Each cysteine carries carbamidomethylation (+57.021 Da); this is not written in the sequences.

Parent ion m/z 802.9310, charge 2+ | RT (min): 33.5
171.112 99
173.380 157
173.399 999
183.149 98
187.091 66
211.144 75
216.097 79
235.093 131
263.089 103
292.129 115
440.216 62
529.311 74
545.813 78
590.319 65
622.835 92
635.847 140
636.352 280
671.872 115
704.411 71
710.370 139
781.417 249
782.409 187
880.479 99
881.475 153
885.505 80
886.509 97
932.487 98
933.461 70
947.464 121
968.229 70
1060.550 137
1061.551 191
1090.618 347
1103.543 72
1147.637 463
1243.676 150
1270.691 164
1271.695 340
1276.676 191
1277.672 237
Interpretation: LGSAEGPIVATTDFVK
Confidence in the match: probable, 90%
Runners-up: nothing close
Molecular formula: C72H117N17O24; Precursor mass error: +1.1 ppm; Intensity explained: 31%; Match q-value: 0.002; Neutral mass: 1603.847 Da; Specificity: one end was not made by the enzyme; Order not fixed by the main ion series: L1-G2, S3-A4, P7-I8, T11-K16
Peak assignments: 710.370 y6; 781.417 y7; 880.479 y8; 1090.618 y10; 545.813 y10^2; 1147.637 y11; 1276.676 y12; 171.112 b2; 440.216 b5-H2O; 216.097 GSA internal; 1277.672 y12 M+1

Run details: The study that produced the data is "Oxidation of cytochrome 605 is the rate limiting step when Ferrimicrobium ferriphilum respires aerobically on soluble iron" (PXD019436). Source species: Ferrimicrobium acidiphilum DSM 19497. The proteins underwent trypsin digestion. Spectra were recorded on Orbitrap Fusion using HCD fragmentation.